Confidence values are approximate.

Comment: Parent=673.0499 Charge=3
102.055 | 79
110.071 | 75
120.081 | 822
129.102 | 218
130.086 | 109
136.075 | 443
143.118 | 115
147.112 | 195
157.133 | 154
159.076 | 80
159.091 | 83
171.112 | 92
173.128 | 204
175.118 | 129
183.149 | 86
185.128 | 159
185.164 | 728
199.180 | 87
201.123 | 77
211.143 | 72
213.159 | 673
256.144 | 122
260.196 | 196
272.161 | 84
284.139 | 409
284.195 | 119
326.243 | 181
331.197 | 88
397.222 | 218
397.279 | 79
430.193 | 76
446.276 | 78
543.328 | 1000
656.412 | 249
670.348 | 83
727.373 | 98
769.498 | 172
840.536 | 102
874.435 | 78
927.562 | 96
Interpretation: IVLAYSGGLDTSAIIPWLK, probability 99%
PTMs: none
Cleavages seen: 11 of 18
Neutral mass: 2016.128 Da
Stretches of unproven order: I1-V2, Y5-T11
Assigned peaks: 147.11 = y1, 260.20 = y2, 446.28 = y3, 543.33 = y4, 656.41 = y5, 769.50 = y6, 840.54 = y7, 927.56 = y8, 213.16 = b2, 326.24 = b3, 397.28 = b4, 129.10 = y1-H2O, 130.09 = y1-NH3, 185.16 = a2, 143.12 = internal-GL-CO, 157.13 = internal-LA-CO, 159.08 = internal-SA, 171.11 = internal-GL, 183.15 = internal-IP-CO, 185.13 = internal-LA, 211.14 = internal-IP, 256.14 = internal-PW-CO, 272.16 = internal-SAI, 284.14 = internal-PW, 284.20 = internal-VLA, 397.22 = internal-IPW, 136.08 = imm Y, 159.09 = imm W

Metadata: Digestion protease: trypsin. Fragmentation was carried out by HCD, with Q Exactive HF as the instrument.